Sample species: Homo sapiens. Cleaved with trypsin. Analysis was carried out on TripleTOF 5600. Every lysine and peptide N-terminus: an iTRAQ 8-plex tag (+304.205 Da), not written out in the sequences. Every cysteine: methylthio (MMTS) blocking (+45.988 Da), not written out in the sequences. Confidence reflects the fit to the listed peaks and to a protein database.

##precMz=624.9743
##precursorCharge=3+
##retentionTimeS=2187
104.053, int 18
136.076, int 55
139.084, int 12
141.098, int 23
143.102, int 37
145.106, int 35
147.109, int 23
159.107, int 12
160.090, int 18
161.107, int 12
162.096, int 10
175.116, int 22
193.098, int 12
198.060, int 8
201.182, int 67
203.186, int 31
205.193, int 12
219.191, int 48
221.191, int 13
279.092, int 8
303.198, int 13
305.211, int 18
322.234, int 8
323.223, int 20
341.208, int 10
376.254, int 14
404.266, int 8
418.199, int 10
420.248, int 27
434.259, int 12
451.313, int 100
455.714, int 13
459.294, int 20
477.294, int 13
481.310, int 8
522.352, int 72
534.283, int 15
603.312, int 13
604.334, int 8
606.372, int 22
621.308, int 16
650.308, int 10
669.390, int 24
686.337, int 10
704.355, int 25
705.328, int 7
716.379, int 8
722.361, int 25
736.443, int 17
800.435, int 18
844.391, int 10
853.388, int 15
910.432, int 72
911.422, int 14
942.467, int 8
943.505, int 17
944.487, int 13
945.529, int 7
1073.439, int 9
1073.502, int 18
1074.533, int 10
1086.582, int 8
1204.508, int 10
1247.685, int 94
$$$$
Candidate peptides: {"DNSTMGYMM[Oxidation]AK": "98%"}
Share of listed intensity explained: 40%
Bonds covered: 10 of 10
Measured neutral mass: 1871.901 Da
Stretches of unproven order: none
What each peak is: 104.053 = imm(M), 136.076 = imm(Y), 305.211 = whole tag, 420.248 = b1, 451.313 = y1, 522.352 = y2, 534.283 = b2, 603.312 = b3-H2O, 621.308 = b3, 669.390 = y3, 704.355 = b4-H2O, 705.328 = b4-NH3, 722.361 = b4, 800.435 = y4, 853.388 = b5, 910.432 = b6, 1073.502 = b7, 1204.508 = b8